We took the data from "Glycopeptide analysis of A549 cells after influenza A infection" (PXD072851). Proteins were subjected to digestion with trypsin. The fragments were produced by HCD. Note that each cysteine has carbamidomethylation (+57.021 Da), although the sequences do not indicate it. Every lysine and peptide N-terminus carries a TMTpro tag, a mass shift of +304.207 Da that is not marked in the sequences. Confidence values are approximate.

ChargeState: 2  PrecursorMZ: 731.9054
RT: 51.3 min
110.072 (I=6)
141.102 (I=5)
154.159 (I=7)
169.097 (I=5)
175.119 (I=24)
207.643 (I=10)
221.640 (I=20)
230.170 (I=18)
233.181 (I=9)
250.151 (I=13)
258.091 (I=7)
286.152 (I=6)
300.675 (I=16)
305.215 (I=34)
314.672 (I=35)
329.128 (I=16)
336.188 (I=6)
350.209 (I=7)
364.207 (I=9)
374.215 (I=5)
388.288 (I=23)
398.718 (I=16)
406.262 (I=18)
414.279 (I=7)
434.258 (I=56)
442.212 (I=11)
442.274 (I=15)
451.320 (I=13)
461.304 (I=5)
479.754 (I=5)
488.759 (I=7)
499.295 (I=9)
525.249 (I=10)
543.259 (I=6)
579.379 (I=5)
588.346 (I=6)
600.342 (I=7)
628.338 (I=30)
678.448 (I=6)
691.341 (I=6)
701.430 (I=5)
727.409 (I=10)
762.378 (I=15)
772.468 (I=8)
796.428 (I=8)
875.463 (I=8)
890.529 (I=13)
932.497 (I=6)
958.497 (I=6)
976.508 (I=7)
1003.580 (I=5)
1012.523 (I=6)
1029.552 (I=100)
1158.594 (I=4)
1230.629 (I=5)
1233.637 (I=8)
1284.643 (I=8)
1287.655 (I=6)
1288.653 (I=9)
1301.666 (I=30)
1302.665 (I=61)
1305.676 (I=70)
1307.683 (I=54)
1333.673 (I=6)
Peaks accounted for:
| m/z | ion |
|---|---|
| 175.119 | y1 |
| 286.152 | y2-NH3 |
| 305.215 | whole tag |
| 329.128 | internal-PCA |
| 374.215 | y3 |
| 406.262 | a1 |
| 434.258 | b1 |
| 442.212 | internal-PCAL |
| 543.259 | internal-PCALT |
| 588.346 | y5 |
| 691.341 | b3 |
| 701.430 | y6 |
| 762.378 | b4 |
| 772.468 | y7 |
| 875.463 | b5 |
| 932.497 | y8 |
| 958.497 | b6-H2O |
| 976.508 | b6 |
| 1012.523 | y9-NH3 |
| 1029.552 | y9 |
Assignment: EPCALTLAQR
Confidence: 0.99
Alternatives: nothing close
Modified residues: only the fixed ones; Chemical formula: C56[13C]7H108N16[15N]2O19S; Matched intensity: 36%; Bond coverage: 8 of 9; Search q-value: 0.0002; From protein: Inositol polyphosphate 5-phosphatase OCRL (OCRL, Q01968); Residues: 26-35; Organism: Homo sapiens; Measured neutral mass: 1461.796 Da; Order taken from the database: A8-Q9